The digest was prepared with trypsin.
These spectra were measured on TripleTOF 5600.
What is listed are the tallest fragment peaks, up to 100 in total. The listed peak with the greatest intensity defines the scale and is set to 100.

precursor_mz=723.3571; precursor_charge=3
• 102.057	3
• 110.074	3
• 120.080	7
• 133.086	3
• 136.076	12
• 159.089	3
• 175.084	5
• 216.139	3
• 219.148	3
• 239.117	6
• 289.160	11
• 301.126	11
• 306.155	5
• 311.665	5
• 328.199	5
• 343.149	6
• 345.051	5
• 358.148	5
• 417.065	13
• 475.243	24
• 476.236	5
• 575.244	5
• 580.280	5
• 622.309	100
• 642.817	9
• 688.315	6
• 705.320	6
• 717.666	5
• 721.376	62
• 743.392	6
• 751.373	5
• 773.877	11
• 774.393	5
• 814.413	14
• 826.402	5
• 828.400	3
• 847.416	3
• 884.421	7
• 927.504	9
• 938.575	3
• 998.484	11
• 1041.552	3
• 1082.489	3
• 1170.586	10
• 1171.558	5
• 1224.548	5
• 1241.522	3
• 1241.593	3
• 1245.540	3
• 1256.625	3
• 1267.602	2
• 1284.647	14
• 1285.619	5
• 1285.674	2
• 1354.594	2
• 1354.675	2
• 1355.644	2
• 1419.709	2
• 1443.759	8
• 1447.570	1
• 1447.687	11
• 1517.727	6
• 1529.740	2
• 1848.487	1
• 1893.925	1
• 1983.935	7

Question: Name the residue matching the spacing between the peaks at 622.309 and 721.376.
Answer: Peak-to-peak difference 99.067; matches valine (V), residue mass 99.068.

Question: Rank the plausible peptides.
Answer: ALEVTHYLGGENYVFWGGR
Confidence in the match: very high

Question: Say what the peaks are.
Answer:
- 102.06: imm. E
- 110.07: imm. H
- 120.08: imm. F
- 136.08: imm. Y
- 239.12: internal TH
- 289.16: y3+
- 475.24: y4+
- 622.31: y5+
- 642.82: b12++
- 721.38: y6+
- 773.88: b14++
- 814.41: b7+
- 847.42: b15++
- 927.50: b8+
- 998.48: y8+
- 1041.55: b10+
- 1170.59: b11+
- 1224.55: y11-NH3+
- 1241.59: y11+
- 1256.63: a12+
- 1267.60: b12-NH3+
- 1284.65: b12+
- 1354.68: y12+
- 1447.69: b13+
- 1517.73: y13+
- 1529.74: b14-NH3+
- 1983.94: y17+

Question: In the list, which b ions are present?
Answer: b7, b8, b10, b11, b12, b13, b14 and b15.

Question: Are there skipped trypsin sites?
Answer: Zero.